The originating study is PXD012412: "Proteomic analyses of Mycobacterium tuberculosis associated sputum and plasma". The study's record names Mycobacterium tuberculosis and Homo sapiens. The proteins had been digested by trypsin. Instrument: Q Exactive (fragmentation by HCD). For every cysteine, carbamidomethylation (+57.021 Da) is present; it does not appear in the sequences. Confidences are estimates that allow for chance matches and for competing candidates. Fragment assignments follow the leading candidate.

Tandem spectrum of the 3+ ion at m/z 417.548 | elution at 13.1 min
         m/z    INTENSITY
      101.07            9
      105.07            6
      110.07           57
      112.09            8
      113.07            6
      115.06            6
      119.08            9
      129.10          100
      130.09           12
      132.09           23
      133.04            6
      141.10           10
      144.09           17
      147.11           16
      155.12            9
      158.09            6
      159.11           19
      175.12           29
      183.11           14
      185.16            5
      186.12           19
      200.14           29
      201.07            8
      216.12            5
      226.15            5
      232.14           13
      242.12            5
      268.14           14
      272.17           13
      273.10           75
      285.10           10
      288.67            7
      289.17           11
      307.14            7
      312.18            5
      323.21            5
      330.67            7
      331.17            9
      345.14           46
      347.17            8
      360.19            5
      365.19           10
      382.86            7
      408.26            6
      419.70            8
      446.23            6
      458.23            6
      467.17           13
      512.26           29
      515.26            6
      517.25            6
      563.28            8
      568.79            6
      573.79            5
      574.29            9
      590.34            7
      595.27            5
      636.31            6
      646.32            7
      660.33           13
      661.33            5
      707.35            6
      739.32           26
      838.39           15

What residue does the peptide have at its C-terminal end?
It is lysine (K).

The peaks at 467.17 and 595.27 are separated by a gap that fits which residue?
The distance between the peaks is 128.10, which fits the residue mass of lysine (K), 128.09.

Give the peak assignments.
y(1)-H2O 129.10, y(9)++ 512.26, a(2) 200.14, y(6) 739.32, y(1) 147.11, y(7) 838.39, y(3) 467.17, y(1)-NH3 130.09, y(7)++ 419.70, y(2) 307.14, y(10)++ 568.79, Imm-C(cam) 133.04, y(4) 595.27

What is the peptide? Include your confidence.
NLGKVGSKCCK
Match confidence: secure, 99%

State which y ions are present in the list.
y1, y2, y3, y4, y6, y7, y9 and y10.

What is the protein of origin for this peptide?
Albumin (ALB, P02768, Homo sapiens), residues 453 to 463.